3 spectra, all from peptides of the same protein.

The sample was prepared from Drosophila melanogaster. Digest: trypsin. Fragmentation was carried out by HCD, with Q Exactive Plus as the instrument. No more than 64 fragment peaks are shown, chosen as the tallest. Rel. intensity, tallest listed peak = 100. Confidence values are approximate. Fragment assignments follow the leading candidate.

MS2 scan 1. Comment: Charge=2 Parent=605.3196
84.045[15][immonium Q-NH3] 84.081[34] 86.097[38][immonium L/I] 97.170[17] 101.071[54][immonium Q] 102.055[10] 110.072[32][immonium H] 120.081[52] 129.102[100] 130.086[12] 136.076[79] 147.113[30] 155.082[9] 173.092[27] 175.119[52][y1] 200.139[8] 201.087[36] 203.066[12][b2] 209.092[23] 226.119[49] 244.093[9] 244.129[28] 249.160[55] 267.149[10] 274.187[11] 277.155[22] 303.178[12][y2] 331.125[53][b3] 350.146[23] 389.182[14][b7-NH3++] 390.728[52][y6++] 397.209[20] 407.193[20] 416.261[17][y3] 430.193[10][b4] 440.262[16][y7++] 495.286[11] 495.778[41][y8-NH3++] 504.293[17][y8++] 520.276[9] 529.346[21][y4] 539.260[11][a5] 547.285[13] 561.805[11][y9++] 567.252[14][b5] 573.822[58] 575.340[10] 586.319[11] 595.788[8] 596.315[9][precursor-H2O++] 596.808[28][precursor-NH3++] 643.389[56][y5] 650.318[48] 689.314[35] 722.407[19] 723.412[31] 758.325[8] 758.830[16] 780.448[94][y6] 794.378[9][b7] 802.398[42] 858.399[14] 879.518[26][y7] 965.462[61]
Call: SDQVHNLLQR, 0.99

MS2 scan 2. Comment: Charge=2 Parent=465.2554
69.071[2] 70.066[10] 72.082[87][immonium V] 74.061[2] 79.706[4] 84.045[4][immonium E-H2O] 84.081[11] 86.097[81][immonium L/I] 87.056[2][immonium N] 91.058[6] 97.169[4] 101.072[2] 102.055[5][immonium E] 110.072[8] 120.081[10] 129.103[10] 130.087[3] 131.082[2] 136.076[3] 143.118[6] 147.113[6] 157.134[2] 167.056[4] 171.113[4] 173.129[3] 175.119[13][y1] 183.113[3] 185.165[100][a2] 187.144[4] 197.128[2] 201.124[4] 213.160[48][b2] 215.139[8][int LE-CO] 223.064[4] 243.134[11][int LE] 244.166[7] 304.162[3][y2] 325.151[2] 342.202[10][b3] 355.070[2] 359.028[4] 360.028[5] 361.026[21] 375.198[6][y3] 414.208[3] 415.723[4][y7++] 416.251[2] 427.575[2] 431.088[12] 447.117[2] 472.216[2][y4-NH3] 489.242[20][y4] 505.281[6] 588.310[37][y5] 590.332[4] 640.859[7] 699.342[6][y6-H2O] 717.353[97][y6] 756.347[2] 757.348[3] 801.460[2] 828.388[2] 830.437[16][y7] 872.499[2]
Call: VLEVNAER, 0.99

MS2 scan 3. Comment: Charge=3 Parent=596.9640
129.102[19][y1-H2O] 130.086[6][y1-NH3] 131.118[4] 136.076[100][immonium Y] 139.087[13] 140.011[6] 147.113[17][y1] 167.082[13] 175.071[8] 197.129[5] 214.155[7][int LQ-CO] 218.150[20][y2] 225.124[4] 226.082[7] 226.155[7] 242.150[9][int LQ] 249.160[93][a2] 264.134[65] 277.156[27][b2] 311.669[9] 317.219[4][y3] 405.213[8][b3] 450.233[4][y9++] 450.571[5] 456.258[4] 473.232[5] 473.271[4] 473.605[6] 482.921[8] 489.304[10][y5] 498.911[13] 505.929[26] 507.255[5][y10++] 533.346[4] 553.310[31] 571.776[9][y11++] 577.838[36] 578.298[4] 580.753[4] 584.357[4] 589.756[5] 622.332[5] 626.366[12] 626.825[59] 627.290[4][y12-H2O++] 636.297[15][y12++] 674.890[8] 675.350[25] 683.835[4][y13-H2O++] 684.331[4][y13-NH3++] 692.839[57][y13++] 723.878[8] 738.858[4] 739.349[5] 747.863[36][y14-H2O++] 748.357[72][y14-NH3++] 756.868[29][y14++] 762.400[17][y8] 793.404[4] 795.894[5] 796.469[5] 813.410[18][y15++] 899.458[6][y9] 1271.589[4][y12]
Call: YLQLEENHGTDATVAK, 0.99

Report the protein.
rRNA biogenesis protein RRP5 (Rrp5, Q9VC94).

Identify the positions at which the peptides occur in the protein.
VLEVNAER (496-503), SDQVHNLLQR (1301-1310), YLQLEENHGTDATVAK (1398-1413).

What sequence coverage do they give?
34 of the 1430 residues, or 2%.